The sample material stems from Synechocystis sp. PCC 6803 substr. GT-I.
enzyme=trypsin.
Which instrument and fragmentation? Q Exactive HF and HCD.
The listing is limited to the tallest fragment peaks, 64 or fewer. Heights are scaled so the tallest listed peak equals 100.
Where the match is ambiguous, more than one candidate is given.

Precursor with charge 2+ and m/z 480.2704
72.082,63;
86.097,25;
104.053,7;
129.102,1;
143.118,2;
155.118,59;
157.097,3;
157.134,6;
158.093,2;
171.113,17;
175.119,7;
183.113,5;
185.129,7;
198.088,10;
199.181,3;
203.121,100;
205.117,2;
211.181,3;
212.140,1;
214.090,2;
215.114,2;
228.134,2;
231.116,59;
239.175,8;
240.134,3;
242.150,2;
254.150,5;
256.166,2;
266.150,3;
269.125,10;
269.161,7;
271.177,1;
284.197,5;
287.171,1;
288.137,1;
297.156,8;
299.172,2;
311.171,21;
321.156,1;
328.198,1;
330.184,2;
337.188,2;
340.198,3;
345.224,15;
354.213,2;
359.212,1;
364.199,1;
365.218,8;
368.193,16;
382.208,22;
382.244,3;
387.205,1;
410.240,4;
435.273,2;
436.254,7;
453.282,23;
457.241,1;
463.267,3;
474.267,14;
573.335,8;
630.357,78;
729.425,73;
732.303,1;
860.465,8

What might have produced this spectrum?
VMVGVEGIR
Certainty: confident
Alternative assignments: none found

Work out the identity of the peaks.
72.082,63 [Imm-V];
86.097,25 [Imm-L/I];
104.053,7 [Imm-M];
129.102,1 [VG-CO internal];
143.118,2 [GI-CO internal];
155.118,59 [unknown];
157.097,3 [VG internal];
157.134,6 [unknown];
158.093,2 [y1-NH3];
171.113,17 [GI internal];
175.119,7 [y1];
183.113,5 [unknown];
185.129,7 [unknown];
198.088,10 [unknown];
199.181,3 [unknown];
203.121,100 [a2];
205.117,2 [unknown];
211.181,3 [unknown];
212.140,1 [unknown];
214.090,2 [unknown];
215.114,2 [unknown];
228.134,2 [unknown];
231.116,59 [b2];
239.175,8 [unknown];
240.134,3 [unknown];
242.150,2 [unknown];
254.150,5 [unknown];
256.166,2 [VGV internal];
266.150,3 [unknown];
269.125,10 [unknown];
269.161,7 [unknown];
271.177,1 [y2-NH3];
284.197,5 [unknown];
287.171,1 [y5^2];
288.137,1 [MVG internal];
297.156,8 [unknown];
299.172,2 [unknown];
311.171,21 [unknown];
321.156,1 [unknown];
328.198,1 [y3-NH3];
330.184,2 [b3];
337.188,2 [unknown];
340.198,3 [unknown];
345.224,15 [y3];
354.213,2 [unknown];
359.212,1 [a4];
364.199,1 [unknown];
365.218,8 [y7^2];
368.193,16 [unknown];
382.208,22 [unknown];
382.244,3 [unknown];
387.205,1 [b4];
410.240,4 [unknown];
435.273,2 [unknown];
436.254,7 [unknown];
453.282,23 [unknown];
457.241,1 [y4-NH3];
463.267,3 [unknown];
474.267,14 [y4];
573.335,8 [y5];
630.357,78 [y6];
729.425,73 [y7];
732.303,1 [unknown];
860.465,8 [y8]

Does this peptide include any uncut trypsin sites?
Zero.